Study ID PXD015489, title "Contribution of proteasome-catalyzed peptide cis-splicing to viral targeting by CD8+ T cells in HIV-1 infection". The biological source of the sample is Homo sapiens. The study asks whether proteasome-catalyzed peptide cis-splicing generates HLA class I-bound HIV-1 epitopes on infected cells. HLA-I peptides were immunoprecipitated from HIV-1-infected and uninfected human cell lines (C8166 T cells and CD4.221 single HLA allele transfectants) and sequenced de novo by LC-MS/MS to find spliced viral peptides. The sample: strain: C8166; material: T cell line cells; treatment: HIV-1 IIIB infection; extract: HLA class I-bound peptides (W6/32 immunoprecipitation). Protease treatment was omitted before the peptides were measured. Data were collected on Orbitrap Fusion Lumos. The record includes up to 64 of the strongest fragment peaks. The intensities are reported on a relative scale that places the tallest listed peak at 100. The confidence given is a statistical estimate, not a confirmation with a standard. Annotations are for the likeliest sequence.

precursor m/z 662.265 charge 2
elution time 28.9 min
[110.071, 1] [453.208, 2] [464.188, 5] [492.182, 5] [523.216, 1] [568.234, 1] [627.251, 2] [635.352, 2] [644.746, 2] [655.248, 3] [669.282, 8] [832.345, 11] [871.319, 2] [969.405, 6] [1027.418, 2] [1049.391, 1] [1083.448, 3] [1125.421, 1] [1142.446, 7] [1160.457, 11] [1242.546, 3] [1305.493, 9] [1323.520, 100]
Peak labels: 453.208 (y3+ +RDY), 568.234 (y4+ +D), 669.282 (y5+ +T), 832.345 (y6+ +Y), 969.405 (y7+ +H), 1083.448 (y8+ +N), 492.182 (b4+), 655.248 (b5+ +Y), 871.319 (b7+ +TD), 1027.418 (b8+ +R), 1142.446 (b9+ +D), 1125.421 (b9-NH3+), 464.188 (a4+), 627.251 (a5+), 1323.520 (prec+), 110.071 (immonium H)
Candidate peptides:
- (-17.03)-QENHYTDRDY (prob. 0.99)
Chemical formula: C56H74N16O22
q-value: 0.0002
Protein match: Nuclear speckle splicing regulatory protein 1 (NSRP1, Q9H0G5)
Position in protein: 328-337
Observed mass: 1322.515 Da